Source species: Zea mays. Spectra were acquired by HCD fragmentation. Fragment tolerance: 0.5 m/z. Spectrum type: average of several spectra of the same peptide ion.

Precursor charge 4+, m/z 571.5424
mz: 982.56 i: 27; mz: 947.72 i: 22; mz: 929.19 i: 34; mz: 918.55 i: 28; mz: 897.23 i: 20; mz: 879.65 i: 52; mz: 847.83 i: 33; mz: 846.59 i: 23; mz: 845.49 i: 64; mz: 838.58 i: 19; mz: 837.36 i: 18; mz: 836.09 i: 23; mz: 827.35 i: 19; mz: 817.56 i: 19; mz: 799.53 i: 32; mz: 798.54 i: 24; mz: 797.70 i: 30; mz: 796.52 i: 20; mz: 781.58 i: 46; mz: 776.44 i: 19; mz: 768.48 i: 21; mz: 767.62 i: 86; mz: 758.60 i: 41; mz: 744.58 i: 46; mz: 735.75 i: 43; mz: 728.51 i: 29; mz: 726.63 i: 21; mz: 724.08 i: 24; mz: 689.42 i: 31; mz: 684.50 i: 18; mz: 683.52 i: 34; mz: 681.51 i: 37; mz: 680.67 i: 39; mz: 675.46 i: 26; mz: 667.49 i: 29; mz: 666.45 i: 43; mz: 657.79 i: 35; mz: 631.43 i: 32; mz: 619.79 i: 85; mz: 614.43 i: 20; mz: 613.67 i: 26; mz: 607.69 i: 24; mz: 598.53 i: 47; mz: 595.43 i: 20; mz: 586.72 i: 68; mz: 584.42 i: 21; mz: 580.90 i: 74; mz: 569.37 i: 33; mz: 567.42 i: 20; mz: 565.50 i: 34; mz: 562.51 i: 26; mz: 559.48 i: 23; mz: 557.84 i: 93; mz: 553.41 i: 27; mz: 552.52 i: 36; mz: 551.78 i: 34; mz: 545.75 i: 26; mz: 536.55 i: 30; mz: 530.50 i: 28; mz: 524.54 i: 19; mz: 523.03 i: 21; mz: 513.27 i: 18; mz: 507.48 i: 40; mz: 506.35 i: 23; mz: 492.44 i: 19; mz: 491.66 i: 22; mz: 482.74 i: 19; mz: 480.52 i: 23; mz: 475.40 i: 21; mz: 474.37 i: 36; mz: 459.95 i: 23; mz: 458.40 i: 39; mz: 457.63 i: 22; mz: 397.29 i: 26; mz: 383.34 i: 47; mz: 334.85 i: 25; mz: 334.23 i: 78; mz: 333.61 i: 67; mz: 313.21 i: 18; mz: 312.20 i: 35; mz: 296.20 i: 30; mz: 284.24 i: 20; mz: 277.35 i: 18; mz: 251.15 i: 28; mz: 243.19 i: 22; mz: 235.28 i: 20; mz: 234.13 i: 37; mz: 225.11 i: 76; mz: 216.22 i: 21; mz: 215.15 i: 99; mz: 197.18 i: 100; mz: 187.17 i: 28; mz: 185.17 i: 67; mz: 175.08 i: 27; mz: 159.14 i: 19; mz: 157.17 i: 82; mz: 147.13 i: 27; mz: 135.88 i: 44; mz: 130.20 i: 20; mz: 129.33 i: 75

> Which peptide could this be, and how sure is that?
EIAIVSHSGFLFHTLSM[+15.9949]YSK
Estimated probability: 0.99
Alternative assignments: none

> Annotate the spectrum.
135.88 = Y immonium | 147.13 = y1 | 215.15 = a2 | 234.13 = y2 | 243.19 = b2 | 296.20 = b3-H2O | 397.29 = y3 | 557.84 = y14+++ | 586.72 = y15+++ | 595.43 = b6-H2O | 619.79 = y16+++ | 631.43 = y5 | 724.08 = y12++ | 744.58 = y6 | 767.62 = y13++ | 836.09 = y14++ | 837.36 = b8 | 845.49 = y7 | 846.59 = y7 isotope | 879.65 = y15++ | 929.19 = y16++ | 982.56 = y8

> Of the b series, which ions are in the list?
b2 and b8.